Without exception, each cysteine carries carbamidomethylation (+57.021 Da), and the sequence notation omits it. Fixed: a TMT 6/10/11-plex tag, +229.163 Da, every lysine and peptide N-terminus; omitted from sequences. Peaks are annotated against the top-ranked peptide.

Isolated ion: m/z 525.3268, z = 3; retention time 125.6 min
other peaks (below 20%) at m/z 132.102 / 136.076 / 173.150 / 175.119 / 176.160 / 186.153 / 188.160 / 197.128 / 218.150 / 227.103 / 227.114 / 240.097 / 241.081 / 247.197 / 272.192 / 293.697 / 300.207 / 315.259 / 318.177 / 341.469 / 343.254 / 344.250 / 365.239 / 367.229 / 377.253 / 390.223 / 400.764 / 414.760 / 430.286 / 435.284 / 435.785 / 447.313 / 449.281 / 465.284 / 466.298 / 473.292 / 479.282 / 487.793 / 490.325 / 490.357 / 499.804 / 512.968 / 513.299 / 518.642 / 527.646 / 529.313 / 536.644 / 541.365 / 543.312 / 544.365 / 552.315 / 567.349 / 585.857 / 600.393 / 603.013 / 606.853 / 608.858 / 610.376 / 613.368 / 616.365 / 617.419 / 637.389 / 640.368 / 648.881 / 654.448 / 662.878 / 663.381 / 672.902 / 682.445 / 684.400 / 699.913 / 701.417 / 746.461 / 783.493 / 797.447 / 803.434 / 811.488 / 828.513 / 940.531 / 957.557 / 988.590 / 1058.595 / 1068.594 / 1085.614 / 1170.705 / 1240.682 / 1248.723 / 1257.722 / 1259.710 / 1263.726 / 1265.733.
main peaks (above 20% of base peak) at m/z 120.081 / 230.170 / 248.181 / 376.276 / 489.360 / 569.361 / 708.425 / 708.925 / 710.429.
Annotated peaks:
- 230.170: tag ion
- 293.697: b3^2+
- 315.259: a1
- 343.254: b1
- 376.276: y1
- 414.760: b5^2+
- 430.286: b2
- 479.282: b6^2+
- 489.360: y2
- 543.312: b7^2+
- 569.361: b3-17
- 600.393: y3-17
- 616.365: y8^2+
- 617.419: y3
- 682.445: b4-17
- 746.461: y4
- 811.488: b5-17
- 828.513: b5
- 940.531: b6-17
- 957.557: b6
- 988.590: y6
- 1068.594: b7-17
- 1085.614: b7
What it could be: {"LSRLEEQLK": 0.99}
Precursor error: -1.2 ppm
Explained intensity: 40%

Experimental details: Sample species: Homo sapiens. Recorded for this sample: material: lung tissue; clinical group: never-smoker lung adenocarcinoma without EGFR or ALK alteration; extract: tryptic peptides, high-pH reversed-phase fraction, global proteome; fraction: 4. Enzyme: trypsin. Data were collected with HCD fragmentation on Q Exactive.